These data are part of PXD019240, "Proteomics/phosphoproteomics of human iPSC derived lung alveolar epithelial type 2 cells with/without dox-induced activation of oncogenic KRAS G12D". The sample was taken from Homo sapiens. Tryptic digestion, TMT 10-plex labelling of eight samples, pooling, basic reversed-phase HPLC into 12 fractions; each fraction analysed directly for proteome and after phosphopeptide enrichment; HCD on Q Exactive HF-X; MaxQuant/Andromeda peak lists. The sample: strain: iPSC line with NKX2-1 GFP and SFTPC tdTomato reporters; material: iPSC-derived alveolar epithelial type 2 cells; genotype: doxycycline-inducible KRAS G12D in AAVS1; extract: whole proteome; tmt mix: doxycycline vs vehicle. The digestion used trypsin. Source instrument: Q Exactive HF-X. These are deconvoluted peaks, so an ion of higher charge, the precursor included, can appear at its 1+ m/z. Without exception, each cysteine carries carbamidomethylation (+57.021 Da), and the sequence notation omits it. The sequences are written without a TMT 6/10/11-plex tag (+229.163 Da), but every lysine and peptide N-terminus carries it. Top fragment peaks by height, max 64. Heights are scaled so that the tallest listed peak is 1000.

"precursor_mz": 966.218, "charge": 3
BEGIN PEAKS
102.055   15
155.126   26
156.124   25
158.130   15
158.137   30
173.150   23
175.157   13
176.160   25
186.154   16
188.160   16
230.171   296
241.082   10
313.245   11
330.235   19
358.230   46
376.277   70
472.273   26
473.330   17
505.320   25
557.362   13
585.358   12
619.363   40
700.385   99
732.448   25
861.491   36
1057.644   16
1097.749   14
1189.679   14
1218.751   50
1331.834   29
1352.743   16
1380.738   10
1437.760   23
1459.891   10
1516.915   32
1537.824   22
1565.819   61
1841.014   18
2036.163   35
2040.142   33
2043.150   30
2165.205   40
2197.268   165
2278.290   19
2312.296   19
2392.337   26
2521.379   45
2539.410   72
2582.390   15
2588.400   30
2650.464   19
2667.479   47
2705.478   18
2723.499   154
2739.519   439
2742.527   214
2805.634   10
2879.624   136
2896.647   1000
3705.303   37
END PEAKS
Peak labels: 376.277 = y1 | 505.320 = y2 | 619.363 = y3 | 732.448 = y4 | 861.491 = y5 | 1218.751 = y6 | 1331.834 = y7 | 1459.891 = y8 | 1516.915 = y9 | 2197.268 = y12 | 2312.296 = y13 | 2539.410 = y15 | 358.230 = b1 | 472.273 = b2 | 585.358 = b3 | 700.385 = b4 | 1057.644 = b5 | 1380.738 = b7 | 1437.760 = b8 | 1565.819 = b9 | 2036.163 = b11 | 2165.205 = b12 | 2278.290 = b13 | 2392.337 = b14 | 2521.379 = b15 | 330.235 = a1 | 557.362 = a3 | 1352.743 = a7 | 1537.824 = a9 | 2896.647 = parent | 102.055 = imm(E) | 230.171 = whole tag
Interpretation: QNLDKCYGQIKELNEK, probability 0.99
Elemental formula: C116[13C]16H218N28[15N]4O37S
Monoisotopic mass: 2895.6300 Da
Explained intensity: 62%
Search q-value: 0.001
Protein: Desmoplakin (DSP, P15924)
Precursor neutral mass: 2895.632 Da